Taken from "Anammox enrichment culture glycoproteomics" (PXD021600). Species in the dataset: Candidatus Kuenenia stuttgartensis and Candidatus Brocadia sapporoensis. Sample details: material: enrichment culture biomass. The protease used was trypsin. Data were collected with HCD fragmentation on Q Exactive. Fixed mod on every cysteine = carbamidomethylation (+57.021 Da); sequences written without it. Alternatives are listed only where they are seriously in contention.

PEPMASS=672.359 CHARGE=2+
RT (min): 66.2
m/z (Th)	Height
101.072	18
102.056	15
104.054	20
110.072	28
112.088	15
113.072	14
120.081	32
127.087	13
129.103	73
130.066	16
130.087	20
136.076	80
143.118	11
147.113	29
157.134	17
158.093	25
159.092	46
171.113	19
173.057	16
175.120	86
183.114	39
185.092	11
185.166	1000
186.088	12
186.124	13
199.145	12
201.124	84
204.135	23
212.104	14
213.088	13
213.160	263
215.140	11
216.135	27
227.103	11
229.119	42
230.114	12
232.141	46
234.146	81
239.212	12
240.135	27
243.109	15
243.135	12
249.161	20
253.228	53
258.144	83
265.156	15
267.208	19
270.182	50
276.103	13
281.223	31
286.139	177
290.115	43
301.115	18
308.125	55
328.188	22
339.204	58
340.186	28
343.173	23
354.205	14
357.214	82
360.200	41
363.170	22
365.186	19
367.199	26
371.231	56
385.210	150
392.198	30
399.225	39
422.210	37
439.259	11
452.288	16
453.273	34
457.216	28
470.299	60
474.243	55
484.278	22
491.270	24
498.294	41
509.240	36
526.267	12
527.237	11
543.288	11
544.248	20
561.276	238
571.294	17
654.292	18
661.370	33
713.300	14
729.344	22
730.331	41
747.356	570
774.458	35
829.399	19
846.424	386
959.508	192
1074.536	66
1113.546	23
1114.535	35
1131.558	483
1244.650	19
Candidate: VIGN(deam)LVWSNQGR
Confidence: 99%
Alternatives: none
Mods: deamidation on N4 | Molecular formula: C59H94N18O18 | Calculated monoisotopic mass: 1342.6993 Da | Intensity explained: 74% | Cleavages seen: 11 of 11 | Observed mass: 1342.703 Da | Order taken from the database: none
Ion assignments:
175.120 y1
232.141 y2
360.200 y3
474.243 y4
561.276 y5
747.356 y6
846.424 y7
959.508 y8
1074.536 y9
1131.558 y10
1244.650 y11
213.160 b2
270.182 b3
385.210 b4
498.294 b5
158.093 y1-NH3
343.173 y3-NH3
457.216 y4-NH3
544.248 y5-NH3
729.344 y6-H2O
730.331 y6-NH3
829.399 y7-NH3
1113.546 y10-H2O
1114.535 y10-NH3
367.199 b4-H2O
185.166 a2
357.214 a4
470.299 a5
143.118 internal IG-CO
171.113 internal IG
173.057 internal GN(deam)
186.088 internal QG
201.124 internal N(deam)L-CO
229.119 internal N(deam)L
243.109 internal NQ
286.139 internal IGN(deam)
328.188 internal N(deam)LV
399.225 internal IGN(deam)L
101.072 imm. Q
112.088 imm. R-NH3
159.092 imm. W